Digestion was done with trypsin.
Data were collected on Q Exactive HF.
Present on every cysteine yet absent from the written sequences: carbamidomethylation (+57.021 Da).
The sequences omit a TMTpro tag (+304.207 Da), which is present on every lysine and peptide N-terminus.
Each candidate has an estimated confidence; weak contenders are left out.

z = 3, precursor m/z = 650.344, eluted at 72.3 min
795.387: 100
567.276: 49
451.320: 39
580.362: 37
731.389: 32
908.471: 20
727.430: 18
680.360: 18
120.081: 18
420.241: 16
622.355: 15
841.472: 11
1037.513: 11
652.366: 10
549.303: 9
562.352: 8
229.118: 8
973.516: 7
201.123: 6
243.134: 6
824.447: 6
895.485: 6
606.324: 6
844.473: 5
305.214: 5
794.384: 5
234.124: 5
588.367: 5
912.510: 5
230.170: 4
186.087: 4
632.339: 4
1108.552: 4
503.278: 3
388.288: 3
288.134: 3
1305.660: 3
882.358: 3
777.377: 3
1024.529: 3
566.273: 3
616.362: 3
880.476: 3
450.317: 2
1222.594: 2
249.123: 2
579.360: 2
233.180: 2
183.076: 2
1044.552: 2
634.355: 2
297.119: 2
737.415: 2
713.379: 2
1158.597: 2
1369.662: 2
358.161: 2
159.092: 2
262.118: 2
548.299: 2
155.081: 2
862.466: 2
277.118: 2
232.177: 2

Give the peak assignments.
451.320 y1
580.362 y2
727.430 y3
841.472 y4
912.510 y5
420.241 b1
567.276 b2
680.360 b3
795.387 b4
908.471 b5
1037.513 b6
1108.552 b7
1222.594 b8
1369.662 b9
562.352 y2-H2O
824.447 y4-NH3
895.485 y5-NH3
1024.529 y6-NH3
503.278 b2-CH4SO
616.362 b3-CH4SO
731.389 b4-CH4SO
777.377 b4-H2O
844.473 b5-CH4SO
973.516 b6-CH4SO
1044.552 b7-CH4SO
1158.597 b8-CH4SO
1305.660 b9-CH4SO
652.366 a3
880.476 a5
186.087 int. AN
201.123 int. ID-CO
229.118 int. ID
234.124 int. NF-CO
243.134 int. LE
249.123 int. FE-CO
262.118 int. NF
277.118 int. FE
358.161 int. DLE
120.081 imm. F
305.214 tag ion

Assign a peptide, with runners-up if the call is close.
#1 DM[Oxidation]IDLEANFEK, very high